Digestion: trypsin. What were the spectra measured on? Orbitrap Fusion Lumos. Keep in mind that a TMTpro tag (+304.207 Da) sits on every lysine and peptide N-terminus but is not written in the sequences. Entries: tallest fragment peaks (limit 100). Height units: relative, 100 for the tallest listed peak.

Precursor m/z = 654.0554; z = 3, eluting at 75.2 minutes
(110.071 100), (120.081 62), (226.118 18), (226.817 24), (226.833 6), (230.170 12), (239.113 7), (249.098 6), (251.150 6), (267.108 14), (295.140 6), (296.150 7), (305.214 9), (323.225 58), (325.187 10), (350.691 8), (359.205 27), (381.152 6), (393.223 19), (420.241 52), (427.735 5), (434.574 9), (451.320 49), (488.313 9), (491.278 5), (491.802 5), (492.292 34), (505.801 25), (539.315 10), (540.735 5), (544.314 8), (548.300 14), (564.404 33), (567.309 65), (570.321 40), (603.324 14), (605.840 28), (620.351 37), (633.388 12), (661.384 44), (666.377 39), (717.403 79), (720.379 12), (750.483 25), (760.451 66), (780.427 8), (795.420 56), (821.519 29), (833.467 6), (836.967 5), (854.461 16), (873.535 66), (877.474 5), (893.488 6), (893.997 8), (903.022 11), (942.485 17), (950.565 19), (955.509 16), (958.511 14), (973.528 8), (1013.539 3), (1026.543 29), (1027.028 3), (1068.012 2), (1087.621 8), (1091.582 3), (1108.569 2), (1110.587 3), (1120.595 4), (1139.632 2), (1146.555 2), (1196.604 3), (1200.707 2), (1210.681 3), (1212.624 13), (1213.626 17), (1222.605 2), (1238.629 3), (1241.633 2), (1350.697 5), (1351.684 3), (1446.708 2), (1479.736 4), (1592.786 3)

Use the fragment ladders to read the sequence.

The precursor ion at m/z 654.0554 carries charge 3+, so its neutral mass is 1959.144 Da.

Starting from water plus a proton (19.018), the y series reads from the C-terminus:
y1 451.320: +432.302 = K(+304.21)
y2 564.404: +113.084 = L/I
y3 750.483: +186.079 = W
y4 821.519: +71.036 = A
y5 950.565: +129.046 = E
y6 1087.621: +137.056 = H
y7 1200.707: +113.086 = L/I
Subtract the last y ion from the whole peptide (MH+): 759.44 = unidentified residues

b ions in order from the N-terminus, measured from a proton (1.007):
b 491.278: +490.271 = tentatively W, or A + D, or E + G, after taking off the terminal +304.21, order unknown
b 548.300: +57.022 = G
b 661.384: +113.084 = L/I
b 760.451: +99.067 = V
b 873.535: +113.084 = L/I
b 1139.632: +266.097 = tentatively E + H, order unknown
b 1210.681: +71.049 = A
Delta (MH+ - H2O - last b): 731.46 = unidentified residues

Result: (490.271 Da)GLVLHEAWLK, incomplete where a mass is shown. Any L could be I.

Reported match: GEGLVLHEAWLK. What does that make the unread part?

Gap 490.271 -> [+304.2071]-GE (490.271)
Peptide mass: 1959.144 Da (calculated).

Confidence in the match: 99%
What each peak is: {"imm(H)": 110.071, "b6": 873.535, "b5": 760.451, "y1": 451.320, "b4": 661.384, "b8^2": 570.321, "y2": 564.404, "y4": 821.519, "b9^2": 605.840, "b7^2": 505.801, "y3": 750.483, "y5": 950.565, "b3": 548.300, "a4": 633.388, "cleaved tag": 305.214, "y6": 1087.621, "y6^2": 544.314, "b2": 491.278, "b9": 1210.681, "y7": 1200.707, "b8": 1139.632}